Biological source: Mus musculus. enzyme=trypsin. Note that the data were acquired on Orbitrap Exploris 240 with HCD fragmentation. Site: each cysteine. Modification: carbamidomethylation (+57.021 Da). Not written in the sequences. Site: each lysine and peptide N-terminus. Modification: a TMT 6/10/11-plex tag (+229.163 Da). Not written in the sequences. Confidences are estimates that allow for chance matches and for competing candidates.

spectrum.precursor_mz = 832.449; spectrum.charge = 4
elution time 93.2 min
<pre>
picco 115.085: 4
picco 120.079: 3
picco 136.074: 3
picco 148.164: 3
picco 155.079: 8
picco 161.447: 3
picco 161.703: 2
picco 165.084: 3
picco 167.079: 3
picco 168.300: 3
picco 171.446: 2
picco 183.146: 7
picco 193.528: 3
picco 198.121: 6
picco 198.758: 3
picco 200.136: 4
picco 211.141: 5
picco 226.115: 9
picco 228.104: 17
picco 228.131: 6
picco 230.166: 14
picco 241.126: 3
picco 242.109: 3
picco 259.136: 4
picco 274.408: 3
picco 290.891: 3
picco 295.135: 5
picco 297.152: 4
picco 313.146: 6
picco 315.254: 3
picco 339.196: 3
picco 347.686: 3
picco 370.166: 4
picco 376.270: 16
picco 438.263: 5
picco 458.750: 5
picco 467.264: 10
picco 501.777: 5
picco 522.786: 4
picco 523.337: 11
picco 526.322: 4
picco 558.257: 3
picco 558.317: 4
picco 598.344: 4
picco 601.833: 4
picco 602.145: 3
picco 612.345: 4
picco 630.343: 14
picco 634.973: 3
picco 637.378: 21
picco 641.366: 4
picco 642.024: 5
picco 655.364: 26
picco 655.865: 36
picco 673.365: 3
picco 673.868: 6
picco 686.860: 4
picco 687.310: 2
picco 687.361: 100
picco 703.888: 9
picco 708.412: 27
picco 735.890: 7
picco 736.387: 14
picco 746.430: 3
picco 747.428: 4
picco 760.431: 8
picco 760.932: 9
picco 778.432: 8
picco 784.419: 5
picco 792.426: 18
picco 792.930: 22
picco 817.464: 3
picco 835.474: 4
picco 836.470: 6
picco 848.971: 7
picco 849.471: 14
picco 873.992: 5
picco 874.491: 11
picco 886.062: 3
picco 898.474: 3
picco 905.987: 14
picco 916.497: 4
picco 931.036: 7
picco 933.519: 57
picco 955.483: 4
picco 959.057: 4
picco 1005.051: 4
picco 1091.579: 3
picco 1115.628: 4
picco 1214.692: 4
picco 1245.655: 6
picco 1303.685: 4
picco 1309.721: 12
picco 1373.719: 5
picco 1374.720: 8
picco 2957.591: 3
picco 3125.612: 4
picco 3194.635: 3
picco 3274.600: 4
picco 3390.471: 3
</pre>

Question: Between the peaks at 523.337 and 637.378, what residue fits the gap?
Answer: Taking the difference yields 114.041, in agreement with asparagine (N), residue mass 114.043.

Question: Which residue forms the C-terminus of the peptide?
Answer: Lysine (K).

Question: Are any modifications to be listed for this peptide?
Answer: Yes, oxidation on M3.

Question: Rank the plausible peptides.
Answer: IRM(ox)ENILSGNPLLNLTGPSQPQANFK (0.99)

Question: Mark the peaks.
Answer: 120.079 [imm(F)], 155.079 [int. GP], 183.146 [int. PL-CO], 198.121 [int. QP-CO], 200.136 [int. NI-CO], 211.141 [int. PL], 226.115 [int. QP], 228.131 [int. NI], 230.166 [cleaved tag], 242.109 [int. GPS], 295.135 [int. PSQ-H2O], 297.152 [int. PQA], 313.146 [int. PSQ], 315.254 [a1], 370.166 [int. GPSQ], 376.270 [y1], 438.263 [int. NPLL], 458.750 [y6-NH3++], 467.264 [y6++], 501.777 [b6++], 523.337 [y2], 558.257 [int. PQANF], 558.317 [b7++], 601.833 [b8++], 630.343 [b9++], 637.378 [y3], 687.361 [b10++], 708.412 [y4], 735.890 [b11++], 792.426 [b12++], 792.930 [b12++ M+1], 836.470 [y5], 848.971 [b13++], 849.471 [b13++ M+1], 905.987 [b14++], 916.497 [y6-NH3], 933.519 [y6], 1115.628 [b7], 1245.655 [y9], 1309.721 [b10-CH4SO], 1373.719 [b10], 1374.720 [b10 M+1]